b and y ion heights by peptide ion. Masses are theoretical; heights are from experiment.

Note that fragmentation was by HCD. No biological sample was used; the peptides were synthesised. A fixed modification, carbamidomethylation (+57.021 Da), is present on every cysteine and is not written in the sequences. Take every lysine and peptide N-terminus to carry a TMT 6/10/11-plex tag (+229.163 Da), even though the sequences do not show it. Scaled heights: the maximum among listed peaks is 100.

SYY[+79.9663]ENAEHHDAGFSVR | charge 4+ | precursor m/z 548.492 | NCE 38
-----
175.119,22 "y1"
274.187,4 "y2"
317.202,28 "b1"
361.219,32 "y3"
444.720,20 "y8++"
447.209,2 "y12+++"
480.266,100 "b2"
508.288,11 "y4"
513.249,24 "y9++"
519.207,7 "b10+++"
565.309,36 "y5"
577.771,6 "y10++"
613.289,13 "y11++"
636.346,27 "y6"
652.263,2 "b8++"
670.311,10 "y12++"
720.793,2 "b9++"
723.295,33 "b3"
734.832,3 "y13++"
751.373,27 "y7"
778.306,3 "b10++"
852.338,11 "b4"
888.432,26 "y8"
966.381,5 "b5"
1025.491,3 "y9"
1037.418,2 "b6"
1166.460,2 "b7"
-----

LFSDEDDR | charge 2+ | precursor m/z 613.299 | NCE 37
-----
175.119,67 "y1"
290.146,100 "y2"
343.254,26 "b1"
405.173,7 "y3"
490.323,13 "b2"
534.215,21 "y4"
577.355,6 "b3"
649.242,2 "y5"
692.382,29 "b4"
736.274,4 "y6"
821.424,7 "b5"
883.343,10 "y7"
936.451,24 "b6"
1051.478,10 "b7"
-----

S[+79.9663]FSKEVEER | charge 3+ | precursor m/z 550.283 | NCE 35
-----
175.119,57 "y1"
304.162,100 "y2"
397.169,13 "b1"
433.204,3 "y3"
494.767,9 "b4++"
509.790,8 "y6++"
532.273,14 "y4"
553.306,16 "y7++"
559.288,24 "b5++"
608.823,15 "b6++"
626.840,29 "y8++"
673.344,45 "b7++"
737.865,18 "b8++"
-----

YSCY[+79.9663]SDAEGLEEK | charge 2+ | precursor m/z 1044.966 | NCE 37
-----
376.276,100 "y1"
393.234,90 "b1"
480.266,42 "b2"
505.318,61 "y2"
634.361,50 "y3"
640.296,31 "b3"
747.445,17 "y4"
804.466,70 "y5"
883.326,13 "b4"
933.509,23 "y6"
970.358,8 "b5"
1004.546,79 "y7"
1085.385,74 "b6"
1119.573,10 "y8"
1156.422,20 "b7"
1206.605,18 "y9"
1285.465,25 "b8"
1342.486,11 "b9"
1455.570,10 "b10"
1584.613,6 "b11"
1696.698,8 "y12"
1713.655,8 "b12"
-----